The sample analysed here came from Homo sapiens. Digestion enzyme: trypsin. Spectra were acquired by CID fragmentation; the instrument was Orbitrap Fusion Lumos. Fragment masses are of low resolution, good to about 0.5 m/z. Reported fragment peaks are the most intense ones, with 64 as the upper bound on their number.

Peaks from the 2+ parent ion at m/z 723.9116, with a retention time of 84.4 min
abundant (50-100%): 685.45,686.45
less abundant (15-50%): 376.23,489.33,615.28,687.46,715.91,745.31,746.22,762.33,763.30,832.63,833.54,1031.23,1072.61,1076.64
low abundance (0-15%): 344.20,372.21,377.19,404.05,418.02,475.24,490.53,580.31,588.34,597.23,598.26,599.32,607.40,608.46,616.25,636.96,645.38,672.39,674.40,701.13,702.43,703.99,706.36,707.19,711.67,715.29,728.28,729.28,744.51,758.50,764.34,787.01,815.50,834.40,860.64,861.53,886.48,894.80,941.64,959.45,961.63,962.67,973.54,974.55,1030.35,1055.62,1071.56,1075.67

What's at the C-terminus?
Lysine (K)

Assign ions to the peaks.
376.23 -> y1 +K[TMT6plex], 489.33 -> y2 +L, 588.34 -> y3 +V, 685.45 -> y4 +P, 832.63 -> y5 +F, 961.63 -> y6 +E, 1075.67 -> y7 +N, 372.21 -> b4, 615.28 -> b6 +NE, 762.33 -> b7 +F, 1071.56 -> b10 +PVL, 815.50 -> y5-NH3, 597.23 -> b6-H2O, 598.26 -> b6-NH3, 745.31 -> b7-NH3, 344.20 -> a4, 377.19 -> y1 13C

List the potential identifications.
SANVNEFPVLK[TMT6plex]
Assignment confidence: near certain

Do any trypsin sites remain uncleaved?
No, none.

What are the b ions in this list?
b4, b6, b7 and b10.

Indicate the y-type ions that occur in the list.
y1, y2, y3, y4, y5, y6 and y7.